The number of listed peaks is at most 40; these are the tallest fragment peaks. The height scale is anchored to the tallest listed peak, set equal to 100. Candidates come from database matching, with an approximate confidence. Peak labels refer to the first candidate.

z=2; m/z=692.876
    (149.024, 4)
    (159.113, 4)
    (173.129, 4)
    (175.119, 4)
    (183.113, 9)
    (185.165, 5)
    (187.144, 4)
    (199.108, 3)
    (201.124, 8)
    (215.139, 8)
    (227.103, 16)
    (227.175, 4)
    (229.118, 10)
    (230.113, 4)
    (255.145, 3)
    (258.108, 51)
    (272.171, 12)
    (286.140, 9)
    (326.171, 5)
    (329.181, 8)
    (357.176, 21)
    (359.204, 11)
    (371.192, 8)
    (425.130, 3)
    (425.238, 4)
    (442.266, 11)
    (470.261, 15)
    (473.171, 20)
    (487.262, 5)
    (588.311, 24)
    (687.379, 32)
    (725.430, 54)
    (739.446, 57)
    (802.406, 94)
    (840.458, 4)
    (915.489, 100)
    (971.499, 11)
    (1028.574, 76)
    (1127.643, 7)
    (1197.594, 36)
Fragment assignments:
m/z 175.119: y1
m/z 272.171: y2
m/z 359.204: y3
m/z 487.262: y4
m/z 588.311: y5
m/z 687.379: y6
m/z 802.406: y7
m/z 915.489: y8
m/z 1028.574: y9
m/z 1127.643: y10
m/z 258.108: b3
m/z 357.176: b4
m/z 470.261: b5
m/z 255.145: y2-NH3
m/z 230.113: a3
m/z 329.181: a4
m/z 442.266: a5
m/z 173.129: internal VT-CO
m/z 183.113: internal VT-H2O
m/z 201.124: internal VT
m/z 227.175: internal LL
m/z 229.118: internal EV
m/z 286.140: internal GEV
ID: AGEVLLDVTQSPR
Confidence: 0.99
Could also be: none
Matched intensity: 68%
Backbone bonds with an ion: 10 of 12
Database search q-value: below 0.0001
From protein: ATPase family gene 2 protein homolog A (Afg2a, Q3UMC0)

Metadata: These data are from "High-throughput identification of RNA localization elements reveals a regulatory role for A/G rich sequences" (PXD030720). Biological source: Mus musculus. Experimental condition: material: RNA pull-down eluate from differentiated neuronal cell lysate; extract: desthiobiotinylated RNA affinity purification. Protein digestion was performed with trypsin. The data come from Q Exactive HF. Processing: isotope clusters collapsed and converted to charge 1; other peaks left as measured.